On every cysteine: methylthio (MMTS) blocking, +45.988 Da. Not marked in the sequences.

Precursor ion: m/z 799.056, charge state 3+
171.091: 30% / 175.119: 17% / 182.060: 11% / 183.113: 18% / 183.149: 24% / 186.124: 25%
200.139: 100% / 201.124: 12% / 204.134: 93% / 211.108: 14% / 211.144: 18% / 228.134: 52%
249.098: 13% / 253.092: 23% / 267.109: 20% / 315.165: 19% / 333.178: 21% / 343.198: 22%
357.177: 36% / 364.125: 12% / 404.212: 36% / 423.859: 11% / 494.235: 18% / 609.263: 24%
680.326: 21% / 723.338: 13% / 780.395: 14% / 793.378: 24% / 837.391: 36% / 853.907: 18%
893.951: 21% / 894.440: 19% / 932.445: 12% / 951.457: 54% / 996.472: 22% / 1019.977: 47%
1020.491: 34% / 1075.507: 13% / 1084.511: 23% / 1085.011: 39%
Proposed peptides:
- NLEHDIDNIREQLEE[+14.0157]EAEGK - 10%
- NLEHDIDNIREQLE[+14.0157]EEAEGK - 10%
- NLEHDIDNIREQLEEE[+14.0157]AEGK - 10%
- NLEHDIDNIRE[+14.0157]QLEEEAEGK - 10%
Measured neutral mass: 2394.146 Da
Peaks accounted for, assuming the first:
186.124: y2-18
200.139: a2
204.134: y2
211.108: b2-17
228.134: b2
249.098: int(EH-18)
253.092: int(HD)
267.109: int(EH)
315.165: y3-18
333.178: y3
357.177: b3
404.212: y4
494.235: b4
609.263: b5
680.326: y17^3+
723.338: y18^3+
793.378: prec-17^3+
837.391: y14^2+
893.951: y15^2+
951.457: y16^2+
996.472: b16^2+
1019.977: y17^2+
1075.507: y18-18^2+
1084.511: y18^2+
1085.011: y18^2+ isotope

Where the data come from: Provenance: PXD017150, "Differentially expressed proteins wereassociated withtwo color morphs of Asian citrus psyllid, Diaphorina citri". Sample species: Diaphorina citri. Protein cleavage by trypsin. MS used: Q Exactive.